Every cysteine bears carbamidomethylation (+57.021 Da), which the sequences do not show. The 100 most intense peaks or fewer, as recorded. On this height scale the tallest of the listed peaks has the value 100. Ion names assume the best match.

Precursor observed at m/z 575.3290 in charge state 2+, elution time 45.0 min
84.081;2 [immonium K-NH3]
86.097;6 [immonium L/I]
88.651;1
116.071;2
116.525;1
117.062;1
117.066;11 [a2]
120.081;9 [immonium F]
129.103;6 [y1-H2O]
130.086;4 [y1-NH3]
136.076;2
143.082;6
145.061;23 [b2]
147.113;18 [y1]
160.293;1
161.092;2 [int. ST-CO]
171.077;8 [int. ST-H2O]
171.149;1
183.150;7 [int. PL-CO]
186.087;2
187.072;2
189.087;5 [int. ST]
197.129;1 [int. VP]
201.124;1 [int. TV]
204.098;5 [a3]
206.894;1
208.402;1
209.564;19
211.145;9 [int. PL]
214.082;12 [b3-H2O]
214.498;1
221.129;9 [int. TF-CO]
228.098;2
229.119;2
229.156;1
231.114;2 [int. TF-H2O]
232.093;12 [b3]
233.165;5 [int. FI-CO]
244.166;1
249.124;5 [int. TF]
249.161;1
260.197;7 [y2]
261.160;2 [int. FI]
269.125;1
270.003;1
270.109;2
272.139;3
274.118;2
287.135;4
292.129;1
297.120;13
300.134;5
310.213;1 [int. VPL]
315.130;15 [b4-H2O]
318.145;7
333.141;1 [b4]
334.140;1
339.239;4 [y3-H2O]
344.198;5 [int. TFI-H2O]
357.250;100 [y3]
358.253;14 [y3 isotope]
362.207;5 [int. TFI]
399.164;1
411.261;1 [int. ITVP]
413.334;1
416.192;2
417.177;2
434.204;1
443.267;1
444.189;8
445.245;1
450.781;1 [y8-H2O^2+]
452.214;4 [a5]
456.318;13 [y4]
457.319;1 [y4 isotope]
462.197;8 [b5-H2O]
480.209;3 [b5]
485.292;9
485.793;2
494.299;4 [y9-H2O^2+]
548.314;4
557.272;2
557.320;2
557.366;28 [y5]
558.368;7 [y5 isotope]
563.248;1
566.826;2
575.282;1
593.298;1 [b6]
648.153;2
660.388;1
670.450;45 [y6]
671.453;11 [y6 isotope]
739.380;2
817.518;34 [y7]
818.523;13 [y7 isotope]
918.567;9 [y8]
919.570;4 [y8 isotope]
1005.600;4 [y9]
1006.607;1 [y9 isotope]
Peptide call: SGSTFITVPLK
Estimated confidence: 99%
Mods: none
Formula: C53H88N12O16
Calculated monoisotopic mass: 1148.6441 Da
Mass error: -0.6 ppm
Bond coverage: 9 of 10
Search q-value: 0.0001
From protein: Ferredoxin--NADP reductase (petH, Q55318)
Residues: 44-54
Measured neutral mass: 1148.643 Da
Order taken from the database: S1-G2

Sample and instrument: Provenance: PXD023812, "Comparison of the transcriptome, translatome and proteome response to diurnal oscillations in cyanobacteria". The origin of the sample is Synechocystis sp. PCC 6803 substr. GT-I. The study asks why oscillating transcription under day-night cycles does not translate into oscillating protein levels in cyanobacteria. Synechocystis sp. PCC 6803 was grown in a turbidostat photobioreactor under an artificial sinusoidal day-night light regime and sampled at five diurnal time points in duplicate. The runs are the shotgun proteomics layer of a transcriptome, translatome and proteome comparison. Conditions of this sample: strain: PCC 6803 substrain GT-I; material: cells; medium: BG-11; setting: turbidostat photobioreactor, artificial day-night light regime, 7% CO2. Enzymatic digestion was performed using trypsin. Instrument and fragmentation method: Q Exactive HF, HCD.